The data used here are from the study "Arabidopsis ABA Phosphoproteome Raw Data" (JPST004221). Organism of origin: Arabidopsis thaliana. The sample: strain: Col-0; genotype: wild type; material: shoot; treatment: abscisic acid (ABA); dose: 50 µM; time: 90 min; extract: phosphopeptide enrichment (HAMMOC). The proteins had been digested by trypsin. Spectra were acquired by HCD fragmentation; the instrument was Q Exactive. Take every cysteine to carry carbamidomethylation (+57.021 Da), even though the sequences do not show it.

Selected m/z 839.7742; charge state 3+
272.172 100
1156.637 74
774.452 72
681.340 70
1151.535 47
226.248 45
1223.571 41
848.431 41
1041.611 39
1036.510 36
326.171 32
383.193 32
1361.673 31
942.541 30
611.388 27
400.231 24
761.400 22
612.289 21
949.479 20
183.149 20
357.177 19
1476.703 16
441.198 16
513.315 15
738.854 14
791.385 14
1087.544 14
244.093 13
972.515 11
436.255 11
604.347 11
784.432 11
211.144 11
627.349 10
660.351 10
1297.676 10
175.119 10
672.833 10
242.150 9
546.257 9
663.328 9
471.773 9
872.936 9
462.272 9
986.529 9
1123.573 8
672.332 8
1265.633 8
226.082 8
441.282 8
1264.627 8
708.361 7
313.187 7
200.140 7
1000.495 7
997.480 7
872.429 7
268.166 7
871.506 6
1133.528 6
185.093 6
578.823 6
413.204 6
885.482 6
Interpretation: GLAAKGIYPAVDPLDSTSTM[Oxidation]LQPR (prob. 0.99)
Precursor error: +2.5 ppm
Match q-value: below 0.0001
Protein: ATP synthase subunit beta, chloroplastic (atpB, P19366)
Residues: 355-378
Protein's organism: Arabidopsis thaliana
Order taken from the database: G1-A3, G6-I7
Fragment matches: 272.17: y2, 1156.64: b12, 774.45: b8, 681.34: y12++, 1151.54: y10, 848.43: y7, 1041.61: b11, 1036.51: y9, 326.17: internal DPL, 383.19: internal PAVD, 1361.67: y12, 942.54: b10, 611.39: b7, 400.23: y3, 761.40: y6, 949.48: y8, 183.15: internal PL-CO, 1476.70: y13, 441.20: internal DPLD, 513.32: y4, 738.85: y13++, 1087.54: y10-CH4SO, 972.52: y9-CH4SO, 436.26: b9++, 784.43: y7-CH4SO, 211.14: internal PL, 627.35: b13++, 660.35: y5, 1297.68: y12-CH4SO, 175.12: y1, 672.83: y12-NH3++, 242.15: b3, 471.77: b10++, 872.94: y16++ iso1, 462.27: internal KGIY, 1123.57: b22++, 672.33: y12-H2O++, 1265.63: y11 iso1, 441.28: b5, 1264.63: y11, 313.19: b4, 200.14: internal AK, 872.43: y16++, 268.17: internal PAV, 871.51: b9, 1133.53: y10-H2O, 578.82: b12++, 413.20: internal PLDS, 885.48: y8-CH4SO